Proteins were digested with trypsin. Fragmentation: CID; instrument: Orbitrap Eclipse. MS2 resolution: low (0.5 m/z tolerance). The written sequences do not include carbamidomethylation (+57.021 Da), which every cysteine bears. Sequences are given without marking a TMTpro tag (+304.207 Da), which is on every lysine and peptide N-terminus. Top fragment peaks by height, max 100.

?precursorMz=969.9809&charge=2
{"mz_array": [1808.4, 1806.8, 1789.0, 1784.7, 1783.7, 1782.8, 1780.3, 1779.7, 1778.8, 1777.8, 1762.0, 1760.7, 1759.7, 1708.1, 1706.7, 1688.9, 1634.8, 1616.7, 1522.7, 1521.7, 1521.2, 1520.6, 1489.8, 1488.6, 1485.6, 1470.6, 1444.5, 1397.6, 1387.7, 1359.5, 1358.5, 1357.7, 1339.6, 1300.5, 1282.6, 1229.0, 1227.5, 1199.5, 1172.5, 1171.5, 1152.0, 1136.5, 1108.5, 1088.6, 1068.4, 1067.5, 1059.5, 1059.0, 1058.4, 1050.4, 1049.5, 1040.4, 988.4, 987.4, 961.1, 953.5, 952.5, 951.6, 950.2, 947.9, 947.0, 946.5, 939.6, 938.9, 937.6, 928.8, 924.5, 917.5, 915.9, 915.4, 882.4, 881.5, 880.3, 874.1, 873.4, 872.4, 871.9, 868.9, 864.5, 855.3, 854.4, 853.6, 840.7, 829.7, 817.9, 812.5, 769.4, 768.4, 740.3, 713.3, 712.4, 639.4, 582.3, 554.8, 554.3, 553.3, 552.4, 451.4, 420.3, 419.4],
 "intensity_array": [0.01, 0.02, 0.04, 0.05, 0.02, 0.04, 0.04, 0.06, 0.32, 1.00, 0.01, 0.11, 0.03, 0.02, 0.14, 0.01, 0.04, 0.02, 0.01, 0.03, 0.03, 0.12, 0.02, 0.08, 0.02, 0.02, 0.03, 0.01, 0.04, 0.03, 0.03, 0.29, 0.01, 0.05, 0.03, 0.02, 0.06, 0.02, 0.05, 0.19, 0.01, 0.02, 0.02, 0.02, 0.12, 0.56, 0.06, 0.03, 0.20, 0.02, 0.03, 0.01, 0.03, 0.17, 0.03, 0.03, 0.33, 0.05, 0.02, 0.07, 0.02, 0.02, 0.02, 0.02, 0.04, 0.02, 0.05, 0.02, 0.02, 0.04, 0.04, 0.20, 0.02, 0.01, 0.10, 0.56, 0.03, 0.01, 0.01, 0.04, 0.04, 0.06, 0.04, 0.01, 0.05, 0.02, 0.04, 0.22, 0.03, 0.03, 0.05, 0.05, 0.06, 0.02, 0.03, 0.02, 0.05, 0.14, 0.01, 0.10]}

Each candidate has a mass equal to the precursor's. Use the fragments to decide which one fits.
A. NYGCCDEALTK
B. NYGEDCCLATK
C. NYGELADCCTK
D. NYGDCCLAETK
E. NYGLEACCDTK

NYGELADCCTK, choice C. Ion types: b and y; matched: 10 for A, 12 for B, 20 for C, 10 for D and 14 for E.

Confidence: 0.99
Fragment ions:
872.4	y4
1067.5	b7
952.5	b6
1357.7	y9
768.4	b4
1058.4	y6
881.5	b5
1171.5	y7
987.4	y5
451.4	y1
1068.4	b7 M+1
1520.6	y10
419.4	b1
873.4	y4 M+1
1488.6	b10
1227.5	b8
582.3	b2
924.5	a6
712.4	y3
1300.5	y8
1172.5	y7 M+1
552.4	y2
639.4	b3
882.4	b5 M+1
855.3	y4-NH3
769.4	b4 M+1
1387.7	b9
953.5	b6 M+1
1049.5	b7-H2O
961.1	precursor-H2O(2+)
740.3	a4
554.3	a2
1358.5	y9 M+1
988.4	y5 M+1
713.3	y3 M+1
1282.6	y8-H2O
1199.5	a8
553.3	y2 M+1
420.3	b1 M+1